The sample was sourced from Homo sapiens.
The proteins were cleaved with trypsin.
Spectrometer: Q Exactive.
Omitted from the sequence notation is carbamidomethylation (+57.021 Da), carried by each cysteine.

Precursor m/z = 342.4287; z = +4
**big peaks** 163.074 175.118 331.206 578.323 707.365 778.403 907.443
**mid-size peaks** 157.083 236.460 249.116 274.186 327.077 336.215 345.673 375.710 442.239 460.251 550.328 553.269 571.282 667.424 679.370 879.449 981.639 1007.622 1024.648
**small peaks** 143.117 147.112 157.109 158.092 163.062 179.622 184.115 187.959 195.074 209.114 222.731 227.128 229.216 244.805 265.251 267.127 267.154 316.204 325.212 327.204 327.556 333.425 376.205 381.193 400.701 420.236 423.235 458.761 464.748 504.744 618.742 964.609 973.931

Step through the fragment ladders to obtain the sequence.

Precursor (4+) at m/z 342.4287: neutral mass 1365.686 Da.

y series read C-terminus first; origin at water plus a proton (19.018):
y1 175.118: +156.100 = R
y2 274.186: +99.068 = V
y3 331.206: +57.020 = G
y4 460.251: +129.045 = E
Between the last y ion and the whole peptide (MH+): 906.44 = residues not identified by this step

b-ion series, N-terminus onward, starting at 1.007 (a proton):
b(n) 578.323: +577.316 = residues not identified by this step
b(n) 707.365: +129.042 = E
b(n) 778.403: +71.038 = A
b(n) 907.443: +129.040 = E

What the steps support is <577.316>EAEEGVR; they leave the rest open.

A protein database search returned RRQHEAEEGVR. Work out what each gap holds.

Gap 577.316 -> RRQH (577.320)
Its calculated mass is 1365.686 Da, and the precursor gives 1365.686.

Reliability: firm, 99%
Interpreted peaks:
707.365,b5
331.206,y3
578.323,b4
907.443,b7
778.403,b6
175.118,y1
879.449,a7
460.251,y4
550.328,a4
679.370,a5
236.460,b5^3
442.239,y4-H2O
274.186,y2
345.673,b5-NH3^2
571.282,y5-H2O
158.092,y1-NH3
381.193,b6-NH3^2
157.109,b2^2